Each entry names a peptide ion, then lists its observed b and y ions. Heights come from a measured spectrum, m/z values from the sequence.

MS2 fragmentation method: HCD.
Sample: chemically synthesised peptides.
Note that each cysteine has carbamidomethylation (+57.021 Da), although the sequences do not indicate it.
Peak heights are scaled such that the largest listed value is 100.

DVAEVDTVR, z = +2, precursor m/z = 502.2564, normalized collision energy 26
789.410; 100 y7
215.103; 42 b2
589.330; 39 y5
718.373; 34 y6
490.262; 21 y4
286.140; 14 b3
415.182; 9 b4
375.235; 6 y3
395.209; 5 y7²⁺
175.119; 2 y1
274.187; 1 y2
514.251; 1 b5

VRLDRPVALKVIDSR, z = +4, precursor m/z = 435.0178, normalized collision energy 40
262.151; 100 y2
574.867; 31 b10²⁺
377.178; 27 y3
490.262; 19 y4
454.277; 18 b8²⁺
175.119; 12 y1
484.288; 8 b4
510.819; 8 b9²⁺
589.330; 8 y5
320.698; 7 b5²⁺
418.759; 6 b7²⁺
416.603; 5 b11³⁺
256.177; 3 b2
819.494; 2 y14²⁺

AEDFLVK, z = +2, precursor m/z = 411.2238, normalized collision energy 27
621.361; 100 y5
201.087; 40 b2
750.403; 40 y6
246.181; 26 y2
506.334; 20 y4
147.113; 16 y1
359.265; 10 y3
316.114; 7 b3
463.182; 2 b4